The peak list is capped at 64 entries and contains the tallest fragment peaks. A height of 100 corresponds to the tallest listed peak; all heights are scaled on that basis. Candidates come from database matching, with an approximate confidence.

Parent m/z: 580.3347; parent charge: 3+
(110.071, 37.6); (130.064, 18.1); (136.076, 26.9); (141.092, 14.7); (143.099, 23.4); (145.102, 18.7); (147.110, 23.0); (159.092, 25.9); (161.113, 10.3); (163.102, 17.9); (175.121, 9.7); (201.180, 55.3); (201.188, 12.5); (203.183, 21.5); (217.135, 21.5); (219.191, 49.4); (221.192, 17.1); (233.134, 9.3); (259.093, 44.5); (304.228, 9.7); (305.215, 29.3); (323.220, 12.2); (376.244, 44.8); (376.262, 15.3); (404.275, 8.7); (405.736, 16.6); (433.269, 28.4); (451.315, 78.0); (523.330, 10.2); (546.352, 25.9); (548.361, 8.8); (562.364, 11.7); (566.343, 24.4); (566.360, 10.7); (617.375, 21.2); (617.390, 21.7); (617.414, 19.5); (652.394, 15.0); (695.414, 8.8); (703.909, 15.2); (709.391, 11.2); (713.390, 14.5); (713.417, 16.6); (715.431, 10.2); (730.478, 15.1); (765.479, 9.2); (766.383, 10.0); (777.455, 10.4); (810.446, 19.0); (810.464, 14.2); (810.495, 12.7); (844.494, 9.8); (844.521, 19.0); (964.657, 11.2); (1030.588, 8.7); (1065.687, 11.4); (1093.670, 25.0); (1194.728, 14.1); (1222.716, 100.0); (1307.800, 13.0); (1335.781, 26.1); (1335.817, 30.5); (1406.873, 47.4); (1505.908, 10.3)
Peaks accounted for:
| m/z | ion |
|---|---|
| 451.315 | y1 |
| 709.391 | y3 |
| 433.269 | b1 |
| 546.352 | b2 |
| 617.390 | b3 |
| 730.478 | b4 |
| 844.521 | b5 |
| 1030.588 | b6 |
| 159.092 | W immonium |
Candidate peptides: {"[iTRAQ8plex]-QLAINWEEK[iTRAQ8plex]": 0.99}
Mods: an iTRAQ 8-plex tag on the N-terminus and an iTRAQ 8-plex tag on K9
Theoretical neutral mass: 1737.9875 Da
Explained intensity: 17%
Bonds covered: 7 of 8
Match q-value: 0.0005
Neutral mass: 1737.982 Da
Stretches of unproven order: none

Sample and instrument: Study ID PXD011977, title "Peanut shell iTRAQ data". The sample was prepared from Arachis hypogaea. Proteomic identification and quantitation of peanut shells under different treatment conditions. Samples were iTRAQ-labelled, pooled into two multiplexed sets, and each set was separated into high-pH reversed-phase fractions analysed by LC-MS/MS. Sample details: run type: fraction series; material: shell; extract: high-pH reversed-phase peptide fraction; itraq channels: mixed treatment conditions. The digesting enzyme was trypsin. Measured on TripleTOF 5600.